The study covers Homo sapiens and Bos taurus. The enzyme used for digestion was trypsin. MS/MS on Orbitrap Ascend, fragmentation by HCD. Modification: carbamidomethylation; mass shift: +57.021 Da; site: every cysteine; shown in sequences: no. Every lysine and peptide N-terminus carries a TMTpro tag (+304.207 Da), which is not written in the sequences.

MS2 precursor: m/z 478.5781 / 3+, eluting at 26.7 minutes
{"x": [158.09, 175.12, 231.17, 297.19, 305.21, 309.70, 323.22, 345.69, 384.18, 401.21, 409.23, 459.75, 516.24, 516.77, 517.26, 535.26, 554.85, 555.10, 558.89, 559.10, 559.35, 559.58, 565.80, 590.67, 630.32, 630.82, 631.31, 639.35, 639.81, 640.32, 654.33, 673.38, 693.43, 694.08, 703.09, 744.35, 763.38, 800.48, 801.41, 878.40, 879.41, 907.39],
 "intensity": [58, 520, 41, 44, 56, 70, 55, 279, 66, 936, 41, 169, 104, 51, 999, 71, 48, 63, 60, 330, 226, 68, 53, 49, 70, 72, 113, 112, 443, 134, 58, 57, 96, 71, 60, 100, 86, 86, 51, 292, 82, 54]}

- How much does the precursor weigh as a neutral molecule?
  The calculation (m/z − 1.00728) × 3 returns 1432.712 Da.

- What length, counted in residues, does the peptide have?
  9 residues.

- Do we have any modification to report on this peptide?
  No modifications to list.

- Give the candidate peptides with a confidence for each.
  {"RNDLDDPER": "99%"}

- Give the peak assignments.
  175.12 -> y1, 401.21 -> y3, 516.24 -> y4, 744.35 -> y6, 231.17 -> b1(2+), 345.69 -> b3(2+), 459.75 -> b5(2+), 517.26 -> b6(2+), 565.80 -> b7(2+), 630.32 -> b8(2+), 158.09 -> y1-17, 384.18 -> y3-17, 305.21 -> whole tag, 630.82 -> b8(2+) iso1

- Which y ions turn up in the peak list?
  y1, y3, y4 and y6.

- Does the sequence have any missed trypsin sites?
  1; cleavage was missed after R1.